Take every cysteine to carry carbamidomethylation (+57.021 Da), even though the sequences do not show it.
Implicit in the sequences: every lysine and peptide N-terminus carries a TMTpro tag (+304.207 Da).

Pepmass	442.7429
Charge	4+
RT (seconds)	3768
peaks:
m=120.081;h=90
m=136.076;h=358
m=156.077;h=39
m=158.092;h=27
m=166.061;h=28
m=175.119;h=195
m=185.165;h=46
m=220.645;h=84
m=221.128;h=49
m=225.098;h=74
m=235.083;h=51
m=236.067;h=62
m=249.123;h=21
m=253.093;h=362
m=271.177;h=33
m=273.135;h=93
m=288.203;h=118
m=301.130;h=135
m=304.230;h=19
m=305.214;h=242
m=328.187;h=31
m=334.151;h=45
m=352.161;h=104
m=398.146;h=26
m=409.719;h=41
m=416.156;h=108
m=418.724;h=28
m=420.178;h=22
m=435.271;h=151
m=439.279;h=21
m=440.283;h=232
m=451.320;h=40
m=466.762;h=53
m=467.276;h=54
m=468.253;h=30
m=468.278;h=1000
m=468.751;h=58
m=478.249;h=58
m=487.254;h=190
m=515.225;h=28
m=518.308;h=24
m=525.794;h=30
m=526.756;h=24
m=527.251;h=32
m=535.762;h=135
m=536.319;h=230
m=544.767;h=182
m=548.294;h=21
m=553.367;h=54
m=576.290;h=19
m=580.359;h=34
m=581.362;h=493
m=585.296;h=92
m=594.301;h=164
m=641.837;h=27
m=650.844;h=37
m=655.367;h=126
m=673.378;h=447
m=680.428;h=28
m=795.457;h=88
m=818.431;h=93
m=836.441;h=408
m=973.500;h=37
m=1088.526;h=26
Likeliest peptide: YLVDHYHTFLR
Reliability: firm, 99%
Also possible: none in contention
Modifications: only the fixed ones; Formula: C78[13C]7H123N19[15N]2O20; Monoisotopic mass: 1766.9429 Da; Mass error: -0.2 ppm; Cleavages seen: 10 of 10; Protein: Transmembrane protein 254 (Tmem254, P0DN89); Location: 52-62; Taxon: Mus musculus; Order not fixed by the main ion series: none
Marked peaks:
120.081 → immonium F
136.076 → immonium Y
158.092 → y1-NH3
175.119 → y1
221.128 → int. TF-CO
225.098 → int. DH-CO
249.123 → int. TF
253.093 → int. DH
271.177 → y2-NH3
273.135 → int. HY-CO
288.203 → y2
301.130 → int. HY
305.214 → intact tag
328.187 → y5-H2O++
352.161 → int. VDH
409.719 → y6-H2O++
416.156 → int. DHY
418.724 → y6++
435.271 → y3
440.283 → a1
466.762 → b5++
468.278 → b1
478.249 → y7-H2O++
487.254 → y7++
515.225 → int. VDHY
518.308 → y4-H2O
535.762 → y8-H2O++
536.319 → y4
544.767 → y8++
548.294 → b6++
553.367 → a2
581.362 → b2
585.296 → y9-H2O++
594.301 → y9++
641.837 → y10-H2O++
650.844 → y10++
655.367 → y5-H2O
673.378 → y5
680.428 → b3
795.457 → b4
818.431 → y6-H2O
836.441 → y6
973.500 → y7
1088.526 → y8

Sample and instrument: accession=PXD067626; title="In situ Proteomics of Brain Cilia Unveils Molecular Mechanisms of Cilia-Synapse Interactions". Species of origin: Mus musculus. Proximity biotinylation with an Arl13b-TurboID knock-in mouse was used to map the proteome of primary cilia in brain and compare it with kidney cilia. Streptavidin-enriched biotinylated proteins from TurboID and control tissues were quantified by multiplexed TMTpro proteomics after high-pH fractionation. Conditions of this sample: extract: streptavidin-enriched biotinylated proteins; fraction: fraction 9. The proteins underwent trypsin digestion. Peptide fragmentation: HCD.